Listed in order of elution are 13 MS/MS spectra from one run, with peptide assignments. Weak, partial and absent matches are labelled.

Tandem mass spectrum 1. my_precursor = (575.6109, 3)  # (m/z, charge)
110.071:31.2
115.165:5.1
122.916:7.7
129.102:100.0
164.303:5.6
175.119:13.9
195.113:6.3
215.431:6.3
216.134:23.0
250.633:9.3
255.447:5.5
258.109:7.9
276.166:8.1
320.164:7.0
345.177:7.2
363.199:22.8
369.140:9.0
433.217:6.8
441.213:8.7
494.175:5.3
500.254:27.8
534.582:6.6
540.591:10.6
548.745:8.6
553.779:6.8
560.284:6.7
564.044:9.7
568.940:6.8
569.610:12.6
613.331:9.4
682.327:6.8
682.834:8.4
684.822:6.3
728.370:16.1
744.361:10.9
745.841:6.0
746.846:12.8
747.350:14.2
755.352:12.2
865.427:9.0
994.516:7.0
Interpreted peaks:
110.071 immonium H
175.119 y1
216.134 b2
250.633 y4^2
258.109 internal EQ
276.166 y2
345.177 b3
363.199 y3
441.213 y7^2
500.254 y4
569.610 parent-18^3
728.370 y6
746.846 y12-17^2
747.350 y12-17^2+i
755.352 y12^2
994.516 y8
Rank 1: SKEEQELH(ox)DIHSTR
Probability: 0.30

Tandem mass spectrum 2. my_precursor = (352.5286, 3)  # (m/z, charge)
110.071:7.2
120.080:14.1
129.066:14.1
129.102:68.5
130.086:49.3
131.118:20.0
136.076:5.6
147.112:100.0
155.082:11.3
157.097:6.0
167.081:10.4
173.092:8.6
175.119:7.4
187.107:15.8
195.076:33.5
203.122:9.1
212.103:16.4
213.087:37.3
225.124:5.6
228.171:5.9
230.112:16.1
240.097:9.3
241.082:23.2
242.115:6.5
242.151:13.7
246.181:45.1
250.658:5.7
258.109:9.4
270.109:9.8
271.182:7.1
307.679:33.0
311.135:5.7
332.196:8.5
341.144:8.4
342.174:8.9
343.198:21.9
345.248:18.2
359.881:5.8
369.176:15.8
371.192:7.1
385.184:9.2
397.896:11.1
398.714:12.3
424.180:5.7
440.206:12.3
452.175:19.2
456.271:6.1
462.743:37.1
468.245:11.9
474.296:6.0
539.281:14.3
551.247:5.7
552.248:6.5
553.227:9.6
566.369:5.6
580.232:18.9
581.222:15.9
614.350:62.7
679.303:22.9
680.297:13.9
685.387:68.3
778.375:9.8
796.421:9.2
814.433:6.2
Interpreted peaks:
129.066 internal AG
129.102 y1-18
130.086 y1-17
147.112 y1
195.076 internal T(-h2o)E-18
212.103 internal AGT(-h2o)
213.087 internal T(-h2o)E
225.124 b2-17
228.171 y2-18
230.112 internal QE-28
240.097 internal QE-18
242.151 b2
246.181 y2
258.109 internal QE
270.109 internal GT(-h2o)E
307.679 y6^2
341.144 internal EAGT(-h2o)
343.198 y7^2
345.248 y3
369.176 internal GT(-h2o)EV
371.192 b3
398.714 y8-18^2
462.743 y9-18^2
474.296 y4
614.350 y6
685.387 y7
796.421 y8-18
814.433 y8
Rank 1: IQEAGT(-h2o)EVVK
Probability: 0.85
Explained intensity: 66%
Cleavages seen: 7 of 9

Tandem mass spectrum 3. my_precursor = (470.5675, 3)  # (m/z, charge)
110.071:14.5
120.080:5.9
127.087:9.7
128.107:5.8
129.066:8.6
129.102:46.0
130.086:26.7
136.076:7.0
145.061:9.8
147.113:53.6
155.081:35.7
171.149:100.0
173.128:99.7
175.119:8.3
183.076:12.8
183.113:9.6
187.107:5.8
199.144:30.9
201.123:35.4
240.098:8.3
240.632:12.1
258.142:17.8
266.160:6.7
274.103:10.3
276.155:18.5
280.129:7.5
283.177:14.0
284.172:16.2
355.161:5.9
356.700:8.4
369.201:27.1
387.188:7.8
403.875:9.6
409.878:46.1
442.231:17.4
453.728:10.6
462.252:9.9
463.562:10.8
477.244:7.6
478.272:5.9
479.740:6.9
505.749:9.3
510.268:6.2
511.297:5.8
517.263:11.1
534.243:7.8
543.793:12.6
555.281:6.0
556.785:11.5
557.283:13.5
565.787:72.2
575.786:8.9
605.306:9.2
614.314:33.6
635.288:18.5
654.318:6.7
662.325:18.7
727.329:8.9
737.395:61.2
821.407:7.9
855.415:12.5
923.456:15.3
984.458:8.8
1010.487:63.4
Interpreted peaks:
129.102 y1-18
130.086 y1-17
147.113 y1
155.081 a2
183.076 b2
258.142 y2-18
276.155 y2
280.129 b3
387.188 y3-18
409.878 y10^3
517.263 y8^2
534.243 y4
556.785 y9-18^2
557.283 y9-18^2+i
565.787 y9^2
605.306 y10-18^2
614.314 y10^2
635.288 y5
662.325 b6
Rank 1: (pyro)-EAPPRELTEEEK
Probability: 0.70

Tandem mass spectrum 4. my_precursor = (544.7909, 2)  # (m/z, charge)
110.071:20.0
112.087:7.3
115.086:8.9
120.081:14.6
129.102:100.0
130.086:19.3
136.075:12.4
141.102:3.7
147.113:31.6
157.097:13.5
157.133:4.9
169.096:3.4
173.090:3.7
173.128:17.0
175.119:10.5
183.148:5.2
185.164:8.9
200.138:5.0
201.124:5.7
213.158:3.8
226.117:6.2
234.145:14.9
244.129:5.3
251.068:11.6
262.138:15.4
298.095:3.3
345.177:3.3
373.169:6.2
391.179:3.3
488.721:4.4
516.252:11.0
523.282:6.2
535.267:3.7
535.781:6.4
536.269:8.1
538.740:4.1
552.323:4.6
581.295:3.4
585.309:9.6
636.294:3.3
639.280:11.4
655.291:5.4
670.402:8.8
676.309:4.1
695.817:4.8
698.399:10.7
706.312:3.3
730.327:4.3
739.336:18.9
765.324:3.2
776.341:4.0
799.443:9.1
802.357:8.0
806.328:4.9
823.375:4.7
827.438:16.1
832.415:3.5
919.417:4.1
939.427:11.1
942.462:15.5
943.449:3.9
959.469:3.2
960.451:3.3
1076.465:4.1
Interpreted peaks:
112.087 immonium R-17
129.102 y1-18
130.086 y1-17
147.113 y1
244.129 y2-18
262.138 y2
373.169 y3-18
391.179 y3
535.781 parent-18^2
536.269 parent-17^2
585.309 b6
670.402 a7
698.399 b7
799.443 a8
827.438 b8
942.462 b9
Rank 1: (carb)-GRGITGIEDK
Probability: 0.30

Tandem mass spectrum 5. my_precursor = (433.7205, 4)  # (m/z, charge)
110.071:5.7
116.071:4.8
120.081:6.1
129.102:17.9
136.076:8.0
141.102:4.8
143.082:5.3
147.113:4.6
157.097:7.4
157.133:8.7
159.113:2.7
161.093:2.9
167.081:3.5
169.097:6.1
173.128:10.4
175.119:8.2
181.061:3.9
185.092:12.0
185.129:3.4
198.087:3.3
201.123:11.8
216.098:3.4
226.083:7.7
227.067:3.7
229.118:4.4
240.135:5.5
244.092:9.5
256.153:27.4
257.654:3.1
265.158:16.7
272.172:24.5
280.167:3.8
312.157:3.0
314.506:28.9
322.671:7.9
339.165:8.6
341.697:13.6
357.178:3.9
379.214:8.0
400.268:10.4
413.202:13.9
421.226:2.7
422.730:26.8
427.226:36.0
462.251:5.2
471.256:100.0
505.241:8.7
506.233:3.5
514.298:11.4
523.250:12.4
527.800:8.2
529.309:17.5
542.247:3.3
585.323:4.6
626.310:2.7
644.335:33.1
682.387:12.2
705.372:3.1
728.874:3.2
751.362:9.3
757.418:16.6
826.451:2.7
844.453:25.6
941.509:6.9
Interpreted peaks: nothing assigned
Rank 1: unassigned

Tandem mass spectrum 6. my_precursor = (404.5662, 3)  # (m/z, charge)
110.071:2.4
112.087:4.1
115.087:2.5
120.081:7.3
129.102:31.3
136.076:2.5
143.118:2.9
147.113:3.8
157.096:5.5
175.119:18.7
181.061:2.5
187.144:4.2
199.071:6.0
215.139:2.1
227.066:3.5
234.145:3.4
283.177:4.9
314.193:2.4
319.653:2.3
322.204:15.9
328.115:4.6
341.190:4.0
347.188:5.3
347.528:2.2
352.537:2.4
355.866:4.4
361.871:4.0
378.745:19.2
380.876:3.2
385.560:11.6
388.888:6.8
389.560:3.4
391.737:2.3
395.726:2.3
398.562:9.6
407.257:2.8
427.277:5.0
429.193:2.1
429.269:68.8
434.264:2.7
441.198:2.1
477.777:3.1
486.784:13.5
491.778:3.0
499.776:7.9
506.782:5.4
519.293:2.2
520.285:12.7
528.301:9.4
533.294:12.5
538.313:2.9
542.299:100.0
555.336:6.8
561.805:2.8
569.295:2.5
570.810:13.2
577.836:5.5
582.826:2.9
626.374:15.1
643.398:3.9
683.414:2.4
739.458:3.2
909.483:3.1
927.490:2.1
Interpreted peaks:
112.087 immonium R-17
129.102 a2
157.096 b2
175.119 y1
181.061 internal T(-h2o)D-18
187.144 internal TL-28
199.071 internal T(-h2o)D
215.139 internal TL
314.193 y2-17
322.204 y5^2
352.537 y9^3
378.745 y6^2
385.560 y10^3
398.562 parent-18^3
427.277 y3-17
429.269 y7^2
477.777 y8-18^2
486.784 y8^2
519.293 b10^2
528.301 y9^2
555.336 y4-17
569.295 b6
577.836 y10^2
626.374 y5-17
643.398 y5
739.458 y6-17
Rank 1: GVT(-h2o)DTLAQIRR
Probability: 0.80
Other contenders: GVTD(-h2o)TLAQIRR (0.10)

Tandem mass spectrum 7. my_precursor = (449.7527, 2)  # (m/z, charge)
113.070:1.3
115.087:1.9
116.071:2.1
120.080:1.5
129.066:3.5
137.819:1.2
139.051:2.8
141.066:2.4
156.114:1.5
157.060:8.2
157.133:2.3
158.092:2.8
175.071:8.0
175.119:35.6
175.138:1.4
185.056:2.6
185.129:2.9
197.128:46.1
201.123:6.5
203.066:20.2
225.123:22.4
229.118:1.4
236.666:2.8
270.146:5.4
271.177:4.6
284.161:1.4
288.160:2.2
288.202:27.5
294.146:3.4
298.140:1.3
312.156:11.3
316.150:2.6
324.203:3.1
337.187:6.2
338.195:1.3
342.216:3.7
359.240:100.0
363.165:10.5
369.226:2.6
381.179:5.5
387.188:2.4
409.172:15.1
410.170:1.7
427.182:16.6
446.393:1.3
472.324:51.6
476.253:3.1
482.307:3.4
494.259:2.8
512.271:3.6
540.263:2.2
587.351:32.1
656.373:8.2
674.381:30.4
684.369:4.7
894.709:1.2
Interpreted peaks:
157.133 internal IA-28
158.092 y1-17
175.071 internal SD-28
175.119 y1
185.056 internal SD-18
185.129 internal IA
197.128 a2
201.123 internal LS
203.066 internal SD
225.123 b2
229.118 internal DI
236.666 y4^2
271.177 y2-17
284.161 a3
288.202 y2
294.146 b3-18
298.140 internal LSD-18
312.156 b3
316.150 internal LSD
342.216 y3-17
359.240 y3
387.188 internal SDIA
409.172 b4-18
427.182 b4
472.324 y4
512.271 a5
540.263 b5
587.351 y5
656.373 y6-18
674.381 y6
Rank 1: (pyro)-ELSDIALR
Probability: 0.75

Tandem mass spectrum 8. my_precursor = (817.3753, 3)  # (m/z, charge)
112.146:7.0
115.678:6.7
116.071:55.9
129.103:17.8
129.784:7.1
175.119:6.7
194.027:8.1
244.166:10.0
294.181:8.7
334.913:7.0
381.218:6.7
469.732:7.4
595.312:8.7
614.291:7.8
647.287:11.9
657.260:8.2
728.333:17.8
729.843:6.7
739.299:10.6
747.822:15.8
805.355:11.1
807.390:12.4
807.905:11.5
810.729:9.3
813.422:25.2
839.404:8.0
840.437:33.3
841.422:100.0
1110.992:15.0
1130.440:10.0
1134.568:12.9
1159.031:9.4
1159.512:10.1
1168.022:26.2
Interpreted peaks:
116.071 y1
294.181 internal PPV
469.732 b9^2
595.312 internal PPVSVD
614.291 b5
728.333 b7
747.822 y14-18^2
805.355 y15^2
813.422 a8
841.422 b8
1110.992 b21^2
1130.440 y10
1134.568 b11
1159.031 b22-18^2
1159.512 b22-17^2
1168.022 b22^2
Rank 1: RLNDN(deam)GGLPPVSVDTEESHDSNP
Probability: 0.75
Other contenders: RLN(deam)DNGGLPPVSVDTEESHDSNP (0.10)

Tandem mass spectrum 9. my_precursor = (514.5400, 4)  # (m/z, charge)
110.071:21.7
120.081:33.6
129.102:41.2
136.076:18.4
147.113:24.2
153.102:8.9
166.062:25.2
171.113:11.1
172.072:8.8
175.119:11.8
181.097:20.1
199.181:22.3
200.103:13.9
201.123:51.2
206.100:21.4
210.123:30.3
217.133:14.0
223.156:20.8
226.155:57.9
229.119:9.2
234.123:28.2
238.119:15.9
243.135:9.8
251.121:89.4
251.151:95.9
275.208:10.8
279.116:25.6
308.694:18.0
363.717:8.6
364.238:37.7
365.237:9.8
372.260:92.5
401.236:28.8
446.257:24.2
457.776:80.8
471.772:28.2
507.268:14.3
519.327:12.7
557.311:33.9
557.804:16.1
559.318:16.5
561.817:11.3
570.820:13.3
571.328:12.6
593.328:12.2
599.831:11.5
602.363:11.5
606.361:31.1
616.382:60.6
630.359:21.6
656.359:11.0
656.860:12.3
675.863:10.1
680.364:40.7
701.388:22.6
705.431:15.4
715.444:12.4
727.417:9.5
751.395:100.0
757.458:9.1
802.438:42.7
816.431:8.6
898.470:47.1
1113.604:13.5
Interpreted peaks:
110.071 immonium H
120.081 immonium F
129.102 y1-18
147.113 y1
223.156 a2
238.119 internal GT(-h2o)P
251.151 b2
275.208 y2
308.694 y5^2
364.238 b3
372.260 y3
471.772 b9^2
519.327 y4
557.311 y10^2
561.817 b11-18^2
570.820 b11^2
606.361 b5
616.382 y5
656.359 b13^2
656.860 b13^2+i
675.863 y13^2
705.431 b6
727.417 y6-17
898.470 y8-17
1113.604 y10
Rank 1: LHIIEVGT(-h2o)PPTGNQPFPKK
Probability: 0.80

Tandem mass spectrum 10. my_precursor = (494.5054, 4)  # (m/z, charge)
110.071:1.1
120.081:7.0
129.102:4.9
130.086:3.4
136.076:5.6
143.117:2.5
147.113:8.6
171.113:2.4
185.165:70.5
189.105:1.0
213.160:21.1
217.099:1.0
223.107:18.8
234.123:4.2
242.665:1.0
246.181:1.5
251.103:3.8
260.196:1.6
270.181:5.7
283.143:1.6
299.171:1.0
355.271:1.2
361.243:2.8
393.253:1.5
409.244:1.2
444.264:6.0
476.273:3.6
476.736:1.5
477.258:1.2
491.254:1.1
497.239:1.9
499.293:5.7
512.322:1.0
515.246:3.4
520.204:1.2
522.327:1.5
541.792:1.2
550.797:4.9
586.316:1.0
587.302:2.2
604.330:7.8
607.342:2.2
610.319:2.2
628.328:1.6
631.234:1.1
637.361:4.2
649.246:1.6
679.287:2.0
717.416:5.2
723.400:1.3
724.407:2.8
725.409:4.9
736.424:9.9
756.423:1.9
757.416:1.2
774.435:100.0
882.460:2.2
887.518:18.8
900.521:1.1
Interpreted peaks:
120.081 immonium F
129.102 y1-18
130.086 y1-17
147.113 y1
246.181 y2
393.253 y7^2
499.293 y9^2
520.204 b4
541.792 y10-18^2
550.797 y10^2
607.342 y11^2
631.234 b5-18
649.246 b5
900.521 y8
Rank 1: QEDFELLCPDGTRKPVK
Probability: 0.90
Explained intensity: 12%
Cleavages seen: 9 of 16

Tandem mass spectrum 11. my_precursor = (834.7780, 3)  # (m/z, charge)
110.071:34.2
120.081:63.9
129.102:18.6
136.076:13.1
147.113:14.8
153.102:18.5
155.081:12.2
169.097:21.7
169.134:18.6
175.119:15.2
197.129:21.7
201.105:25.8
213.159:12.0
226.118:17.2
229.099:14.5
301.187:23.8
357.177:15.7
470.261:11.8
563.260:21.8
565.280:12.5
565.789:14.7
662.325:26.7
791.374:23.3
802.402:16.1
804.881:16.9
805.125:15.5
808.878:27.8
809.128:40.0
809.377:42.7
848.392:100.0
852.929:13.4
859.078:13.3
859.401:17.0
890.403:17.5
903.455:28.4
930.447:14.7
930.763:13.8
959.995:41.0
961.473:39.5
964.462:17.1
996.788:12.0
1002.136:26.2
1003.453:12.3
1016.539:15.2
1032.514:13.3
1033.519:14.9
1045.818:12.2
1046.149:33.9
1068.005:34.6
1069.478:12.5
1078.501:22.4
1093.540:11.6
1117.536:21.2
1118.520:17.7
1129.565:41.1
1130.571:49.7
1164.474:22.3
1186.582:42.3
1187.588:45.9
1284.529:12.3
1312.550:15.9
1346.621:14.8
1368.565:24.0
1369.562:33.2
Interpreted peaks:
120.081 immonium F
129.102 y1-18
147.113 y1
301.187 y3-18
357.177 b3
470.261 b4
802.402 y16^2
852.929 y17^2
903.455 y18^2
959.995 y19^2
1016.539 y9
Rank 1: ELNLILTTGGTGFAPRDVTPEATK picked at isotope +1
Probability: 0.90
Explained intensity: 17%
Cleavages seen: 8 of 23

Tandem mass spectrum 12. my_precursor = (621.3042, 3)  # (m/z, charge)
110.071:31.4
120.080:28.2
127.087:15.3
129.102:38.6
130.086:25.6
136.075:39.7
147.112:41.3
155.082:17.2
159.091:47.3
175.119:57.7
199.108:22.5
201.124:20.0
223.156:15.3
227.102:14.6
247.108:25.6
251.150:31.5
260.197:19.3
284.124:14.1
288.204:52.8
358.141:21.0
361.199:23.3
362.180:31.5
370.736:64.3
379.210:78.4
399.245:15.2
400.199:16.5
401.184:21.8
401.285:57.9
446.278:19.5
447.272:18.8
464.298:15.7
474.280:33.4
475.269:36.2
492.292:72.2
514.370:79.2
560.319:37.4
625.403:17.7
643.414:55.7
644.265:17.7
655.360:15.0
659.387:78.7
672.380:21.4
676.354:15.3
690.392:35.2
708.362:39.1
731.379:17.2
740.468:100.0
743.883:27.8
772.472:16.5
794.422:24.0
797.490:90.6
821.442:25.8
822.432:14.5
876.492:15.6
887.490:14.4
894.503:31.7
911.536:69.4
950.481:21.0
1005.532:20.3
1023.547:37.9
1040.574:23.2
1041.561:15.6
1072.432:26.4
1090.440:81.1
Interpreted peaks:
129.102 y1-18
130.086 y1-17
136.075 immonium Y
147.112 y1
159.091 immonium W
247.108 a2
260.197 y2
358.141 b3-18
400.199 internal VNW
446.278 y3
560.319 y4
659.387 y5
708.362 y12^2
743.883 y13^2
772.472 y6
794.422 y14^2
887.490 y7
1072.432 b10-18
1090.440 b10
Rank 1: (pyro)-EYTAGREADDIVNWLK
Probability: 0.70

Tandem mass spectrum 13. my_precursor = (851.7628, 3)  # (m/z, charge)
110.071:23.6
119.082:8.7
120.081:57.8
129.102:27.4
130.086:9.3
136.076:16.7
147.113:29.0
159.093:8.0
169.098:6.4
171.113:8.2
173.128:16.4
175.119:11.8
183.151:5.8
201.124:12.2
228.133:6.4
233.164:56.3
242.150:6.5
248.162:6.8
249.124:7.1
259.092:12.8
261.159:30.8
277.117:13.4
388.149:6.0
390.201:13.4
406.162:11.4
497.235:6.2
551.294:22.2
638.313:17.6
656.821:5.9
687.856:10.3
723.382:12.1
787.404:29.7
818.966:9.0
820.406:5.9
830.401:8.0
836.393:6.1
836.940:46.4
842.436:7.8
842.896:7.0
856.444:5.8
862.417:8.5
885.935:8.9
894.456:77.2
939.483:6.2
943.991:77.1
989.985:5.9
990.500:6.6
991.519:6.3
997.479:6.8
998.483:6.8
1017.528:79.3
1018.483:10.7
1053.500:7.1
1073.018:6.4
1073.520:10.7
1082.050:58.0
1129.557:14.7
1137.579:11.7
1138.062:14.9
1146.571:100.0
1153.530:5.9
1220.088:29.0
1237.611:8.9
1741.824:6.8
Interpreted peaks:
120.081 immonium F
169.098 internal AP
175.119 y1
228.133 internal VQ
233.164 a2
249.124 internal FE-28
259.092 internal EE
261.159 b2
277.117 internal FE
388.149 internal FEE-18
390.201 b3
406.162 internal FEE
551.294 y4
687.856 y11^2
723.382 y12^2
787.404 y13^2
836.940 y14^2
885.935 y15-17^2
894.456 y15^2
943.991 b16^2
1017.528 y17^2
1073.018 y18-18^2
1073.520 y18-17^2
1082.050 y18^2
1137.579 y19-18^2
1138.062 y19-17^2
1146.571 y19^2
1220.088 y20^2
Rank 1: IFEEFVDVQAPREVNIDFQTR picked at isotope +1
Probability: 0.99
Explained intensity: 70%
Cleavages seen: 12 of 20

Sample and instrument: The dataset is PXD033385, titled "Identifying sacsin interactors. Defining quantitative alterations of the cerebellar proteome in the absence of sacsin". Organisms in this study: Homo sapiens and Mus musculus. Sample details: strain: C57BL/6; material: cerebellum; genotype: wild type; extract: whole tissue lysate (8 M urea); method: Orbitrap Exploris 480. enzyme=trypsin. Fragmentation type: HCD.